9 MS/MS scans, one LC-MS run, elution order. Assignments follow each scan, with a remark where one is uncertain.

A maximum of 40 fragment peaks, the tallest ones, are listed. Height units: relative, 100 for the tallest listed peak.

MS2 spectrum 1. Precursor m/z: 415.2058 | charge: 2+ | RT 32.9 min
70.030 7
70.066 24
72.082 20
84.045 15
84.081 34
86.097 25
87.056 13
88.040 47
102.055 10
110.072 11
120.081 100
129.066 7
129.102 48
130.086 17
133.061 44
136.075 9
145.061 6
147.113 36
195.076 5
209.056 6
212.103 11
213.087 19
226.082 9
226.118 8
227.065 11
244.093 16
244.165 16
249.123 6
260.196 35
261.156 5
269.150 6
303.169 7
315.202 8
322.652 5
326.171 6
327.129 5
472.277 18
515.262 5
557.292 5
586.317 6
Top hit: DQNPDIK (prob. 75%) or other (prob. 25%)
Annotated peaks: y1-H2O (129.102), a1 (88.040), y1 (147.113), y2 (260.196), K-NH3 immonium (84.081), L/I immonium (86.097), P immonium (70.066), y4 (472.277), y1-NH3 (130.086), b2 (244.093), Q-NH3 immonium (84.045), N immonium (87.056), b2-NH3 (227.065), b2-H2O (226.082), y5 (586.317), internal PDI (326.171), internal NPD (327.129)

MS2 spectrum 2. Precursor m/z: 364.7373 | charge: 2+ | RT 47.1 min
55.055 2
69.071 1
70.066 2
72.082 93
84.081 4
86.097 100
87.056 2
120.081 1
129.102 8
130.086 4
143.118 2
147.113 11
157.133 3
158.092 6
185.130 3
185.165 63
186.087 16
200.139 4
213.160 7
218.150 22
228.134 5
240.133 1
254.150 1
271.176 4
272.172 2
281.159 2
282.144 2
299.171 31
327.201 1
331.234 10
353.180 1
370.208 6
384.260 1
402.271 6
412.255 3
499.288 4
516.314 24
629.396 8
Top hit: VINALAK (prob. 95%)
Annotated peaks: L/I immonium (86.097), V immonium (72.082), a2 (185.165), internal INA (299.171), y5 (516.314), y2 (218.150), internal NA (186.087), y1 (147.113), y3 (331.234), y6 (629.396), y1-H2O (129.102), b2 (213.160), y4 (402.271), internal NALA (370.208), internal NA-CO (158.092), internal IN (228.134), K-NH3 immonium (84.081), y2-H2O (200.139), y5-NH3 (499.288), y1-NH3 (130.086), internal AL (185.130), internal AL-CO (157.133), internal INAL (412.255), N immonium (87.056), y4-H2O (384.260), b3 (327.201)

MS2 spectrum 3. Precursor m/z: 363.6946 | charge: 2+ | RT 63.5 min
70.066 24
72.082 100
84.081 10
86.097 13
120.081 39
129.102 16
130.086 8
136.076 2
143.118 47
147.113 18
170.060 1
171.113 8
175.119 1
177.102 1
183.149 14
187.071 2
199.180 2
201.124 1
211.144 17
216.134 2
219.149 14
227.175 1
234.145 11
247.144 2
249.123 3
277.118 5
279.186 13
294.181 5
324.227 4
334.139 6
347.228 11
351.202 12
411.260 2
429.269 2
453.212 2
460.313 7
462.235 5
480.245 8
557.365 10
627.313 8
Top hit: no reliable match

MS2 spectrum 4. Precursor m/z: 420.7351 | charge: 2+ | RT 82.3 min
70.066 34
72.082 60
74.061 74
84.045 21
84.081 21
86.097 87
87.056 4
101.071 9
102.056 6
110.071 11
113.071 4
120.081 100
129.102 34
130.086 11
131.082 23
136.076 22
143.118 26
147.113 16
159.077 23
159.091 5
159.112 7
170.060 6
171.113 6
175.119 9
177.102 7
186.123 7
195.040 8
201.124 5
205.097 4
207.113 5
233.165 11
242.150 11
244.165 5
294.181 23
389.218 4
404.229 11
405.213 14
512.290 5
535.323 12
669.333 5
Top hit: TGFIQFK (prob. 80%) or other (prob. 20%)
Annotated peaks: F immonium (120.081), L/I immonium (86.097), a1 (74.061), y1-H2O (129.102), y2 (294.181), a2 (131.082), b2 (159.077), Q-NH3 immonium (84.045), K-NH3 immonium (84.081), y1 (147.113), y3-NH3 (405.213), y4 (535.323), y3-H2O (404.229), y1-NH3 (130.086), internal IQ (242.150), Q immonium (101.071), internal GF-CO (177.102), internal FIQ (389.218), internal GF (205.097)

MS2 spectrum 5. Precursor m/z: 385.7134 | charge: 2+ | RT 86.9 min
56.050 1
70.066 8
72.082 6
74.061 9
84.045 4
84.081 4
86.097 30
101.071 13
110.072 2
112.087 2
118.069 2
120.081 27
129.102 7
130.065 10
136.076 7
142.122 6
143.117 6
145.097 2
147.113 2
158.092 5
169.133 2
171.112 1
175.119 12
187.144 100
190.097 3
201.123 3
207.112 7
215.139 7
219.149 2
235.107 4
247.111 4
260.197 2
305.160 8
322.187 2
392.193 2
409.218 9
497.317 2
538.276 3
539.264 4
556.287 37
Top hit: unidentified

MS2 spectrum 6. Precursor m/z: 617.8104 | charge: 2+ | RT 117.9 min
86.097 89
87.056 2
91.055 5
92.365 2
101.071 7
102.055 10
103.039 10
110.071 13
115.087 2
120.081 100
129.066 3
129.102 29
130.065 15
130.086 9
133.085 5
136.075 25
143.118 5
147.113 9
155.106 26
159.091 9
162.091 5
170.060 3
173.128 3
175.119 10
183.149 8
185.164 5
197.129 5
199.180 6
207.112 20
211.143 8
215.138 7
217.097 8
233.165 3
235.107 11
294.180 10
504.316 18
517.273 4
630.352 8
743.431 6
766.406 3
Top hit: FSSFFDPIFK (prob. 85%) or other (prob. 15%)
Annotated peaks: F immonium (120.081), L/I immonium (86.097), y1-H2O (129.102), a2 (207.112), y4 (504.316), b2 (235.107), y2 (294.180), y1 (147.113), y1-NH3 (130.086), internal PI (211.143), internal PI-CO (183.149), b2-H2O (217.097), y6 (766.406)

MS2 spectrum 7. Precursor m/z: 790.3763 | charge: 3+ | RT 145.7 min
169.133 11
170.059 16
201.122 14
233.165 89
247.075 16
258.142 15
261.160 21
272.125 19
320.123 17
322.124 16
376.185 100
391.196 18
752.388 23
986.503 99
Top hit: FLDMFGDVVMDIPHSLFEEK (prob. 60%) or other (prob. 40%)
Annotated peaks: b3 (376.185), y8 (986.503), a2 (233.165), y6 (752.388), b2 (261.160), internal GDV (272.125), internal FGD (320.123), internal DM (247.075), y2-H2O (258.142), internal SL (201.122)

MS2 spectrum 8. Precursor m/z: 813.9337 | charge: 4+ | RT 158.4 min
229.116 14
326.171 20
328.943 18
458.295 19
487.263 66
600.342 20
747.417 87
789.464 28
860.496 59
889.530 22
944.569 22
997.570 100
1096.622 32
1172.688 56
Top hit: IPTGDTKPNSWTLLDFGDVVVHIFLPSQR (prob. 60%) or other (prob. 40%)
Annotated peaks: y8 (997.570), y6 (747.417), y4 (487.263), y7 (860.496), y9 (1096.622), y5 (600.342), internal LD (229.116)

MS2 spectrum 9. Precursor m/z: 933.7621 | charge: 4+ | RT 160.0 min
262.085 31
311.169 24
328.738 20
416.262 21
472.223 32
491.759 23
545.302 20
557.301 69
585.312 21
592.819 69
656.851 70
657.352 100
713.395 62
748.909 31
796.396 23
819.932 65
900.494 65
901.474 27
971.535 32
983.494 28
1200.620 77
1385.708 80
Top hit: M[+15.9949]NPIISAASVIAAGLAVGLASIGPGVGQGTAAGQAVEGIAR (prob. 90%)
Annotated peaks: y15 (1385.708), y13 (1200.620), y9 (900.494), y18++ (819.932), y10 (971.535), b4 (472.223), b2 (262.085), b10-NH3 (983.494), internal GPGV (311.169), b8-H2O (796.396), y4 (416.262), b5 (585.312), y5 (545.302)

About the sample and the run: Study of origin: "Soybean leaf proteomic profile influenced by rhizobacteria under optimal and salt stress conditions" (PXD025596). The sample was prepared from Glycine max. Sample conditions: material: leaf; setting: growth chamber, vermiculite; time: 28 days after planting. Digestion was done with trypsin. The experiment used Q Exactive HF as its mass spectrometer.